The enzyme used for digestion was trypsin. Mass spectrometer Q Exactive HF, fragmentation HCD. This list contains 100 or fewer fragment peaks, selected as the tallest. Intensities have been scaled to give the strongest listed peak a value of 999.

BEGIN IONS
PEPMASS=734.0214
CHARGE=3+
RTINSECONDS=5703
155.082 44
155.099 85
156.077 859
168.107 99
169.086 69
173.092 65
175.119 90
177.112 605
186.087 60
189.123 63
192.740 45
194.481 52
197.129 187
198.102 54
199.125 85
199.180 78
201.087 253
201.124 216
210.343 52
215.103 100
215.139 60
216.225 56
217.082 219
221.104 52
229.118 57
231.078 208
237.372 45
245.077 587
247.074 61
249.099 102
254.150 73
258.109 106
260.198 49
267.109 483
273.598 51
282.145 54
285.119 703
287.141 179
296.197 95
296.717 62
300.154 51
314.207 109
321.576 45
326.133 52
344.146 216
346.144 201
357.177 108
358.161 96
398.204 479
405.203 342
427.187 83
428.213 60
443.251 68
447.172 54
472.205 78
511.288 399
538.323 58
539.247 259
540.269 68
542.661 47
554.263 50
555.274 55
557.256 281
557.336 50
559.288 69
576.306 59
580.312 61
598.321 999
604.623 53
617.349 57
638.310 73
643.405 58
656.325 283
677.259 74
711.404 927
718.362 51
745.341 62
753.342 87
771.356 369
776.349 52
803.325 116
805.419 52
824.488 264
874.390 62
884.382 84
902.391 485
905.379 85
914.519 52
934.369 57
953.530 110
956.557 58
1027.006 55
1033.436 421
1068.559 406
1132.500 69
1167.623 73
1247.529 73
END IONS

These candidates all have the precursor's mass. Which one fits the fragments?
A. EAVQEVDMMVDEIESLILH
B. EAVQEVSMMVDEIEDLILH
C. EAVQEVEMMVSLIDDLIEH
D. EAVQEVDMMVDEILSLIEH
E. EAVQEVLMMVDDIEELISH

Answer: D

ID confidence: 99%
Labelled peaks: 598.32 y5, 711.40 y6, 156.08 y1, 285.12 y2, 245.08 internal DE, 902.39 b8, 267.11 y2-H2O, 398.20 y3, 1033.44 b9, 1068.56 y9, 511.29 y4, 771.36 b7, 656.33 b6, 557.26 b5, 824.49 y7, 539.25 b5-H2O, 201.09 b2, 217.08 internal DE-CO, 201.12 internal LS, 344.15 internal EVD, 346.14 internal VDM, 953.53 y8, 314.21 internal ILS, 357.18 internal VQE, 258.11 internal QE, 215.10 internal VD, 358.16 internal DEI, 296.20 internal ILS-H2O, 753.34 b7-H2O, 884.38 b8-H2O, 472.21 internal QEVD, 638.31 b6-H2O, 1167.62 y10, 1247.53 b11, 1132.50 b10, 443.25 internal EILS, 173.09 a2, 580.31 y5-H2O, 247.07 internal DM, 428.21 b4, 229.12 internal EV, 1027.01 y18-H2O 2+, 282.15 b3-H2O, 326.13 internal EVD-H2O, 300.15 b3